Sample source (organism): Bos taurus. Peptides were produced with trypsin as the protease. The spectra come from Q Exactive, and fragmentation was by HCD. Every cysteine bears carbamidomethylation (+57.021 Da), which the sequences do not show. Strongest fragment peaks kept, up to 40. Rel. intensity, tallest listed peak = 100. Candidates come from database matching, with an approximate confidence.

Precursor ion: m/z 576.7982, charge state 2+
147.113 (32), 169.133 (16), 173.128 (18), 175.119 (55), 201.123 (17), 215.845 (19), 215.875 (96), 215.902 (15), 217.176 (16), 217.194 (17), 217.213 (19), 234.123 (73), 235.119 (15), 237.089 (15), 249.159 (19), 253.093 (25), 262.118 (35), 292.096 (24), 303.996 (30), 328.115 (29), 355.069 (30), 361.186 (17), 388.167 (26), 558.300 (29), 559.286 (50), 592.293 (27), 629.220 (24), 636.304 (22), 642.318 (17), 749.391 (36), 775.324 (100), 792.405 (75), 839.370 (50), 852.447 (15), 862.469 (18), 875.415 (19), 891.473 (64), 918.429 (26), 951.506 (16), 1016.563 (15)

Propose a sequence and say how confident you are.
- NFVSLSGSVDK (0.99)

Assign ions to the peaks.
y1+ (147.11) | y6+ (592.29) | y8+ (792.41) | b2+ (262.12) | b3+ (361.19) | a2+ (234.12)

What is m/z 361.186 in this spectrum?
m/z 361.186 is assigned as b3+, that is, the first 3 residues (NFV), charge 1+.

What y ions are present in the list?
y1, y6 and y8.

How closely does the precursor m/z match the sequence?
Using the theoretical m/z of 576.7984, one obtains an error of -0.4 ppm.

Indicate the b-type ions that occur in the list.
b2 and b3.